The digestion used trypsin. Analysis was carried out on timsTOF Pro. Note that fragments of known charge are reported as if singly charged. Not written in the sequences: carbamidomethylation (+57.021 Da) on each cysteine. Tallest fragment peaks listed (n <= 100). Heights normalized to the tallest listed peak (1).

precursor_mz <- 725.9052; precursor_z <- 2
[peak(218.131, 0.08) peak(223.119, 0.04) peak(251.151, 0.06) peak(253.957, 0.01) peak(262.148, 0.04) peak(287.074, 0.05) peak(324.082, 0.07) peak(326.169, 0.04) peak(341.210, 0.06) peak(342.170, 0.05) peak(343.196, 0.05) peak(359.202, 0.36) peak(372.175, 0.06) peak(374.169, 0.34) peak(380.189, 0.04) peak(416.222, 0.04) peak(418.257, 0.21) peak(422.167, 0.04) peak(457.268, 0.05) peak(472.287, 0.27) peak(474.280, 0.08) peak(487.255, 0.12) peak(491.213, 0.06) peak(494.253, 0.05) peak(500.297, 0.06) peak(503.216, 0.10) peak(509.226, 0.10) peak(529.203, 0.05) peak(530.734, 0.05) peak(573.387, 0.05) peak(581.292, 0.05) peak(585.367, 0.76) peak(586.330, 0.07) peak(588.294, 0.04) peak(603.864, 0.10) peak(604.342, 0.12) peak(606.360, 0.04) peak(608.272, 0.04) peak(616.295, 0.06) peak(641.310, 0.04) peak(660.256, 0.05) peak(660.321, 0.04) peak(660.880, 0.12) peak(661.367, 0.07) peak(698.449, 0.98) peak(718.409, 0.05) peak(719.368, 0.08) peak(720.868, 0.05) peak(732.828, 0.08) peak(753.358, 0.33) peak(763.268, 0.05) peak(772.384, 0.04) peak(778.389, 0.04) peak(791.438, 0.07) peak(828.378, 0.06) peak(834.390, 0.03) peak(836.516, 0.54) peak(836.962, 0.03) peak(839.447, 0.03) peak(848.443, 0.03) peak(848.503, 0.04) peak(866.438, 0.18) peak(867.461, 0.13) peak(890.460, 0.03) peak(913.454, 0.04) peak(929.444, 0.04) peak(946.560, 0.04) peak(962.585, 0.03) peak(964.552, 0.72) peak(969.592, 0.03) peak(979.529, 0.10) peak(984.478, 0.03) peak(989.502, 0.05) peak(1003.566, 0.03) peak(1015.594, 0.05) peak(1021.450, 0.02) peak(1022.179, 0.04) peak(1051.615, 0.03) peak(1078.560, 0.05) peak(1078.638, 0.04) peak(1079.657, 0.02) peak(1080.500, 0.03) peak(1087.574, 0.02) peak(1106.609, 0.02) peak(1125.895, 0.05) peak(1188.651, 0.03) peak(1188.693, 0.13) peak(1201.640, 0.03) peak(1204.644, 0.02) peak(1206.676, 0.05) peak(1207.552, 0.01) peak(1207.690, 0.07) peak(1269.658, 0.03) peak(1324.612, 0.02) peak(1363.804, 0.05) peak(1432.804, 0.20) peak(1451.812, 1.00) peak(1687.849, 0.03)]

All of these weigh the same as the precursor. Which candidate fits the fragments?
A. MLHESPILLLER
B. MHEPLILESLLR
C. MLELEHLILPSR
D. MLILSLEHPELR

Answer: C (MLELEHLILPSR). b and y ions matched: 1 for A, 0 for B, 14 for C and 1 for D.

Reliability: secure
Peak annotations:
262.148,y2
341.210,y6-17^2
342.170,y3-17
359.202,y3
372.175,int ELE
374.169,b3
380.189,int LEH
418.257,y7^2
472.287,y4
487.255,b4
585.367,y5
586.330,b10-18^2
616.295,b5
698.449,y6
753.358,b6
866.438,b7
964.552,y8
979.529,b8
1188.651,y10-18
1206.676,y10